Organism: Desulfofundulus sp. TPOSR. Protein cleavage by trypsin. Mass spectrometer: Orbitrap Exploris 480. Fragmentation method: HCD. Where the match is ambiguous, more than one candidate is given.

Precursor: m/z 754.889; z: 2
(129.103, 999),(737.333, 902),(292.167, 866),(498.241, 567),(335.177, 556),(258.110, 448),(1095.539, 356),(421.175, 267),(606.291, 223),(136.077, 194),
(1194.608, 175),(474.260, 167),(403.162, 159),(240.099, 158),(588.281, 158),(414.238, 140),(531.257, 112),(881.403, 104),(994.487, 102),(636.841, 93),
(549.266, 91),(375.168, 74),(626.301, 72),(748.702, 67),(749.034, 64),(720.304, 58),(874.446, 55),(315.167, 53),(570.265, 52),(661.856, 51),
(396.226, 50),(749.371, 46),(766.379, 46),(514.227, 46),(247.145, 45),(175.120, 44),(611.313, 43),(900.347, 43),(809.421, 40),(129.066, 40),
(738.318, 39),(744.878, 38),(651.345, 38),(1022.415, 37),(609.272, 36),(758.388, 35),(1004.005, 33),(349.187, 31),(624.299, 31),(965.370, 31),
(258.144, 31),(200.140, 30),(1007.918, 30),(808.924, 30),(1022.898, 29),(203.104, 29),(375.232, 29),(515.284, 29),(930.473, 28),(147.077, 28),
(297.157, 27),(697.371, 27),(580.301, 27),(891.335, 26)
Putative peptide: DAKVTIDDEALYR, 0.99
Elemental formula: C65H105N17O24
Theoretical neutral mass: 1507.7518 Da
Bonds covered: 9 of 12
Protein: Succinate--CoA ligase [ADP-forming] subunit beta (sucC, A0A1M6BK30)
Precursor neutral mass: 1507.763 Da
Specificity: one end was not made by the enzyme
Order not fixed by the main ion series: E9-Y12
Fragment annotation:
- 136.08: immonium Y
- 175.12: y(1)
- 297.16: b(3)-H2O
- 315.17: b(3)
- 396.23: b(4)-H2O
- 414.24: b(4)
- 515.28: b(5)
- 651.35: y(5)
- 661.86: y(11)^2
- 697.37: y(12)^2
- 766.38: y(6)
- 881.40: y(7)
- 994.49: y(8)
- 1095.54: y(9)
- 1194.61: y(10)